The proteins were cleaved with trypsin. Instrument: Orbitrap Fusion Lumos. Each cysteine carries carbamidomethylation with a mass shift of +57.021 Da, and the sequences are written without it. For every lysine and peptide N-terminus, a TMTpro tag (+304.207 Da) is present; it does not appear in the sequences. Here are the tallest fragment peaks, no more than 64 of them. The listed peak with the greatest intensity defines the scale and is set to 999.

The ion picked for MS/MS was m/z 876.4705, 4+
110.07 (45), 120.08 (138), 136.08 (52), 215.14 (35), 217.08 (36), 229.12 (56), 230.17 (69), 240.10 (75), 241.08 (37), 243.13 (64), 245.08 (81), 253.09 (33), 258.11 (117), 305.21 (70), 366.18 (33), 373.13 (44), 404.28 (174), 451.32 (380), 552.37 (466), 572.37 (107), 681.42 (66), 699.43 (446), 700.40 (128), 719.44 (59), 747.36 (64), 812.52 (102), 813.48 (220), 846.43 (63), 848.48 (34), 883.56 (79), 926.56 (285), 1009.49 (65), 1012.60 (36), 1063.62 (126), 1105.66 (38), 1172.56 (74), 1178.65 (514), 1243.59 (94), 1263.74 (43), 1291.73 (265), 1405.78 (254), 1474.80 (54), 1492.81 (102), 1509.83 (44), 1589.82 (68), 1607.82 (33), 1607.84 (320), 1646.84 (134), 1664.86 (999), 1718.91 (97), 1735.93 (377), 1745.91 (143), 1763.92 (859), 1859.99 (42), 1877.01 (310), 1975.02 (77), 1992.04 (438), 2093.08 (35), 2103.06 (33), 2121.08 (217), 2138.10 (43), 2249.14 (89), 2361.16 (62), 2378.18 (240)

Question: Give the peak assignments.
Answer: 110.07 -> immonium H, 120.08 -> immonium F, 215.14 -> int(EL-CO), 217.08 -> int(DE-CO), 229.12 -> int(DI), 240.10 -> int(EQ-H2O), 243.13 -> int(EL), 245.08 -> int(DE), 253.09 -> int(HD), 258.11 -> int(EQ), 305.21 -> cleaved tag, 366.18 -> int(LHD), 373.13 -> int(DEQ), 451.32 -> y1, 552.37 -> y2, 681.42 -> y3-H2O, 699.43 -> y3, 700.40 -> b3, 812.52 -> y4, 813.48 -> b4, 883.56 -> y5, 926.56 -> b5, 1012.60 -> y6, 1063.62 -> b6, 1178.65 -> b7, 1263.74 -> a8, 1291.73 -> b8, 1405.78 -> b9, 1474.80 -> b10-H2O, 1492.81 -> b10, 1589.82 -> b11-H2O, 1607.84 -> b11, 1646.84 -> b12-H2O, 1664.86 -> b12, 1735.93 -> a13, 1745.91 -> b13-H2O, 1763.92 -> b13, 1859.99 -> b14-NH3, 1877.01 -> b14, 1975.02 -> b15-NH3, 1992.04 -> b15, 2093.08 -> a16, 2103.06 -> b16-H2O, 2121.08 -> b16, 2249.14 -> b17, 2361.16 -> b18-NH3, 2378.18 -> b18

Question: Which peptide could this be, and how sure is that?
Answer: TFFILHDINSDGVLDEQELEALFTK
Estimated probability: 99%